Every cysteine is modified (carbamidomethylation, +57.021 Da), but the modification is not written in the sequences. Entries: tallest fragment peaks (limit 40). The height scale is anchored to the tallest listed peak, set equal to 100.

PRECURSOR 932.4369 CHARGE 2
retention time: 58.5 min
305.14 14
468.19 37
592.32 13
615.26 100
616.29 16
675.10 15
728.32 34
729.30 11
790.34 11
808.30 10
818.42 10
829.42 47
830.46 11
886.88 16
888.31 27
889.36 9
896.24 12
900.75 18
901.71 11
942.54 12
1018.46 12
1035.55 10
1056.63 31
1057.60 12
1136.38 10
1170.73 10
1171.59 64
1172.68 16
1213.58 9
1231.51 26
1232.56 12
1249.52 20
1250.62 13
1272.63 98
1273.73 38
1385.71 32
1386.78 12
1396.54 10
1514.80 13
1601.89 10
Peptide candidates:
  M(ox)DSELTDNLTIFYTGK (0.99)
PTMs: oxidation on M1
Formula: C81H126N18O30S
Monoisotopic mass: 1862.8608 Da
Matched intensity: 85%
Backbone bonds with an ion: 12 of 15
Protein's organism: Saccharomyces cerevisiae
Neutral mass: 1862.859 Da
Stretches of unproven order: M1-D2, T14-K16
Fragment matches:
305.14  y3
468.19  y4
592.32  b5
615.26  y5
616.29  y5 13C
675.10  b6-H2O
728.32  y6
729.30  y6 13C
790.34  b7-H2O
808.30  b7
829.42  y7
830.46  y7 13C
942.54  y8
1018.46  b9-NH3
1035.55  b9
1056.63  y9
1057.60  y9 13C
1136.38  b10
1171.59  y10
1172.68  y10 13C
1231.51  b11-H2O
1249.52  b11
1250.62  b11 13C
1272.63  y11
1273.73  y11 13C
1385.71  y12
1386.78  y12 13C
1396.54  b12
1514.80  y13
1601.89  y14

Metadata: Sample from Saccharomyces cerevisiae. Sample conditions: material: cells; treatment: DSSO crosslinking 2.5 mM; extract: GFP-Trap pull-down. Protease used: trypsin. Tandem mass spectra were obtained on LTQ Orbitrap Velos by means of CID fragmentation. Fragment tolerance: 0.5 m/z.